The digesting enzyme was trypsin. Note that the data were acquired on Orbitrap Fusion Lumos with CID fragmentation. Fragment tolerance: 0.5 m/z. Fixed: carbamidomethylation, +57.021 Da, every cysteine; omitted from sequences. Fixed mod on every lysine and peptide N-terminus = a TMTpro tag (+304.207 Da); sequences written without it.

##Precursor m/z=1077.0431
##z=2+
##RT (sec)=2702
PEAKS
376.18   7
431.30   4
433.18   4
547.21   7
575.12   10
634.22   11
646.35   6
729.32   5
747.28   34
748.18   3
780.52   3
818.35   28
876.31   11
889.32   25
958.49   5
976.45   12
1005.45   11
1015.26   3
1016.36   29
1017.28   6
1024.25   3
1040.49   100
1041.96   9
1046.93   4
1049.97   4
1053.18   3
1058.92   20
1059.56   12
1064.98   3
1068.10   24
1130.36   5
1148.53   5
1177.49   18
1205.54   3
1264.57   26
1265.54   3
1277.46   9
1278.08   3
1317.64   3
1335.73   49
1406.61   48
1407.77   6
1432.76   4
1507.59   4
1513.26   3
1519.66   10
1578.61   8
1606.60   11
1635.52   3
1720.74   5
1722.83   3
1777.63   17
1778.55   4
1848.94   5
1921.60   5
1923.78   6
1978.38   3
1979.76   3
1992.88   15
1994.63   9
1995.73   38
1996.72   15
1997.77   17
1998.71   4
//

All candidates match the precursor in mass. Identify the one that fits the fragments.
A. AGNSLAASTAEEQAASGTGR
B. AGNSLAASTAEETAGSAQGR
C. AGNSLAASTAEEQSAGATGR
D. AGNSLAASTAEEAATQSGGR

B, which is AGNSLAASTAEETAGSAQGR. Count the b and y ions that match: 21 for A, 28 for B, 21 for C and 21 for D.

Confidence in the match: very strong, 99%
Assigned peaks:
1335.73,y(14)
1406.61,y(15) or b(12)
747.28,y(8) or b(5)
818.35,b(6)
1264.57,y(13)
889.32,b(7)
1068.10,prec-H2O++
1177.49,y(12)
1777.63,y(19)
1059.56,b(9)-H2O
976.45,b(8)
1005.45,y(10)
876.31,y(9)
634.22,b(4)
1606.60,y(17)
1519.66,y(16)
575.12,y(6)
1277.46,b(11)
1578.61,b(14)
376.18,b(1)
547.21,b(3)
646.35,y(7)
1130.36,b(10)-H2O
958.49,b(8)-H2O
1148.53,b(10)
1720.74,y(18)
1778.55,y(19) 13C
433.18,b(2)
431.30,y(4)
1507.59,b(13)
1317.64,y(14)-H2O
1722.83,b(16)
1265.54,y(13) 13C
1635.52,b(15)